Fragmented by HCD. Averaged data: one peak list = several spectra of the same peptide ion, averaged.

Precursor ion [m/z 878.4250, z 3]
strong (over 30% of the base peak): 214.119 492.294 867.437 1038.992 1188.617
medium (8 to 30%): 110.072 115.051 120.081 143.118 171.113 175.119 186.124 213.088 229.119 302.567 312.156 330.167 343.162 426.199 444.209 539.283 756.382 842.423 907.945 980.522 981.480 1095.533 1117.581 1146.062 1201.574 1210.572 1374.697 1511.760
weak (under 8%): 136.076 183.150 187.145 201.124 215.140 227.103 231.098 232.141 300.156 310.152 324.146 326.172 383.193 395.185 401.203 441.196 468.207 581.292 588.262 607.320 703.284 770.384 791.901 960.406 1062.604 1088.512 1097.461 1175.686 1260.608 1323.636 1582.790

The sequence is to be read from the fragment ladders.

With m/z 878.4250 and charge 3+, the precursor has a neutral mass of 2632.253 Da.

Starting from water plus a proton (19.018), the y series reads from the C-terminus:
y1 175.119: +156.101 = R
y2 232.141: +57.022 = G
y4 492.294: +260.153 = a gap consistent with F + L/I
y5 607.320: +115.026 = D
y6 770.384: +163.064 = Y
y7 867.437: +97.053 = P
y8 980.522: +113.085 = L/I
y9 1117.581: +137.059 = H
y10 1188.617: +71.036 = A
y11 1374.697: +186.080 = W
y12 1511.760: +137.063 = H
y13 1582.790: +71.030 = A
Beyond the last y ion, up to the whole peptide (MH+): 1050.47 = residues not identified by this step

The b ladder begins at 1.007 (a proton) and is read from the N-terminus:
b(n) 115.051: +114.044 = tentatively N, or G + G
b(n) 214.119: +99.068 = V
b(n) 343.162: +129.043 = E
b(n) 444.209: +101.047 = T

Joining the ladders at b 444.209 and y 1582.790: 607.27 = residues not identified by this step

Reading, N- to C-terminus: {114.044}VET{607.27}AHWAHLPYD{260.153}GR (unresolved stretches are given as masses). Read L as L or I.

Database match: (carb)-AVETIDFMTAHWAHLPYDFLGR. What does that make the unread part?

114.044: (carb)-A, 114.043 by calculation
607.27: IDFMT, 607.268 by calculation
260.153: FL, 260.152 by calculation
Total: 2632.253 Da calculated, 2632.253 Da from the precursor.

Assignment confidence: 99%
Annotation:
- 110.072: H immonium
- 115.051: b1
- 120.081: F immonium
- 136.076: Y immonium
- 143.118: int(LG-CO)
- 171.113: int(LG)
- 175.119: y1
- 186.124: a2
- 187.145: int(TI-CO)
- 201.124: int(VE-CO)
- 213.088: int(ET-H2O)
- 214.119: b2
- 215.140: int(TI)
- 229.119: int(VE)
- 231.098: int(ET)
- 232.141: y2
- 310.152: int(TAH)
- 312.156: int(VET-H2O)
- 324.146: int(HW)
- 330.167: int(VET)
- 343.162: b3
- 395.185: int(AHW)
- 426.199: b4-H2O
- 441.196: int(MTAH)
- 444.209: b4
- 492.294: y4
- 539.283: b5-H2O
- 607.320: y5
- 756.382: y12^2
- 770.384: y6
- 791.901: y13^2
- 842.423: y14^2
- 867.437: y7
- 907.945: y15^2
- 980.522: y8
- 981.480: y16^2
- 1038.992: y17^2
- 1095.533: y18^2
- 1117.581: y9
- 1146.062: y19^2
- 1188.617: y10
- 1201.574: b20^2
- 1210.572: y20^2
- 1374.697: y11
- 1511.760: y12
- 1582.790: y13